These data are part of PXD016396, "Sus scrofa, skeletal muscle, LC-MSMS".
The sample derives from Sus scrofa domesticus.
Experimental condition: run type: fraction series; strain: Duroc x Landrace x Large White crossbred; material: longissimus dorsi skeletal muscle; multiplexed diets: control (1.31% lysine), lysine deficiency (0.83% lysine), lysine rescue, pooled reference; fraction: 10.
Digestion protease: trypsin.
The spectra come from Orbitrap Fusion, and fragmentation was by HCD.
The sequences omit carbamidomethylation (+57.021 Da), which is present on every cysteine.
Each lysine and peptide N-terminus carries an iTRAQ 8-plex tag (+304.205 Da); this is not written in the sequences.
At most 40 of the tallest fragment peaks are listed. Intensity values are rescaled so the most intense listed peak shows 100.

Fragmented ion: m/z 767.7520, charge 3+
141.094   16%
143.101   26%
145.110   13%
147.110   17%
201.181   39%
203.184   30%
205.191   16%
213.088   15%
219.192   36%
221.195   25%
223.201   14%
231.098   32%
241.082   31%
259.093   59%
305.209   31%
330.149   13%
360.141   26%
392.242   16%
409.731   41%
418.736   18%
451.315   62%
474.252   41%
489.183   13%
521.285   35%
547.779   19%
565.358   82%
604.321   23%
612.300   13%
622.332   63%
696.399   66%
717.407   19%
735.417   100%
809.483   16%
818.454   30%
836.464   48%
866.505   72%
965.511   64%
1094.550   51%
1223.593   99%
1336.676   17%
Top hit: SETITEEELVGLMNK
Assignment confidence: almost certain
PTMs: only the fixed ones
Molecular formula: C85[13C]14H169N23[15N]2O34S
Precursor mass error: -2.3 ppm
Explained intensity: 72%
Cleavages seen: 14 of 14
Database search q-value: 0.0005
Annotation:
m/z 213.088: internal-ET-H2O
m/z 231.098: internal-ET
m/z 241.082: internal-EE-H2O
m/z 259.093: internal-EE
m/z 360.141: internal-TEE
m/z 392.242: b(1)
m/z 451.315: y(1)
m/z 489.183: internal-TEEE
m/z 521.285: b(2)
m/z 565.358: y(2)
m/z 604.321: b(3)-H2O
m/z 622.332: b(3)
m/z 696.399: y(3)
m/z 717.407: b(4)-H2O
m/z 735.417: b(4)
m/z 809.483: y(4)
m/z 818.454: b(5)-H2O
m/z 836.464: b(5)
m/z 866.505: y(5)
m/z 965.511: b(6)
m/z 1094.550: b(7)
m/z 1223.593: b(8)
m/z 1336.676: b(9)